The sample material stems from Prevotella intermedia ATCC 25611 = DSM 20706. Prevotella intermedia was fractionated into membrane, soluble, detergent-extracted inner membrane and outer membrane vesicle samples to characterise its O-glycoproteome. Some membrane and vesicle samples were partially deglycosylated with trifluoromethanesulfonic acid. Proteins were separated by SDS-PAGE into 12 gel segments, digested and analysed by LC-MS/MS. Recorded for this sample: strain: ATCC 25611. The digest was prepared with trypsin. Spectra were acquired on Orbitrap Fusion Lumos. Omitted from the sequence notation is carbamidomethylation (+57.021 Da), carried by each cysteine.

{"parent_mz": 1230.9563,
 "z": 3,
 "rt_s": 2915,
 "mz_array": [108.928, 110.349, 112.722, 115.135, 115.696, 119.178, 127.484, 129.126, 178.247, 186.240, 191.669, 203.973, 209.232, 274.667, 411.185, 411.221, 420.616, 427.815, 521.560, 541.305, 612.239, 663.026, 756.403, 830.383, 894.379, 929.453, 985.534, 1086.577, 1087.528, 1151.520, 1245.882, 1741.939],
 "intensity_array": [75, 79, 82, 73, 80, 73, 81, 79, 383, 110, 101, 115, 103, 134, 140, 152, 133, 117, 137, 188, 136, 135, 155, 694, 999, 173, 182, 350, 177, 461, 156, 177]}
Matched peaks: 541.305 b5+, 612.239 y5+, 830.383 y8-CH4SO+, 894.379 y8+, 929.453 y9-CH4SO+, 985.534 b9+, 1086.577 b10+, 1151.520 y11+
Possible sequences:
  KQNVATTELTPTETLLSATNAELIGTVPANNM[Oxidation]M[Oxidation]GK [toss-up, 60%]